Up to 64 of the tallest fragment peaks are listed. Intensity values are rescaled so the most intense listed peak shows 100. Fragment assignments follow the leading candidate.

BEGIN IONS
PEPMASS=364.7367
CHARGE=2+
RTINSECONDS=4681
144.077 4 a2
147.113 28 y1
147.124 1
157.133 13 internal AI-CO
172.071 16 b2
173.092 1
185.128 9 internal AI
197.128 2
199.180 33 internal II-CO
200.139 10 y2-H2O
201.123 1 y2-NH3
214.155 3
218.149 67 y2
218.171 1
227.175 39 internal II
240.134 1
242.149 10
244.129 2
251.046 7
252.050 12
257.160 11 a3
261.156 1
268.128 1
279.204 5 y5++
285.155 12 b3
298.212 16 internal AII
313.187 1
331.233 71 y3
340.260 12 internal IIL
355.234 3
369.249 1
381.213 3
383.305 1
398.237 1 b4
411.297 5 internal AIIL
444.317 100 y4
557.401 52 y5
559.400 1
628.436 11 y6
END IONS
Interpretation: (carb)-GAIILAK (prob. 0.85); or other (prob. 0.15)
Modified residues: carbamylation on the N-terminus; Chemical formula: C33H61N9O9; Intensity explained: 91%; Bond coverage: 6 of 6; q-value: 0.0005; Stretches of unproven order: none

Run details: organism=Rattus norvegicus. Conditions of this sample: material: beta cell line (insulinoma cells); extract: anti-FLAG co-immunoprecipitate, on-bead tryptic digest. Proteolysis: trypsin. Spectra from Q Exactive, fragmentation method HCD.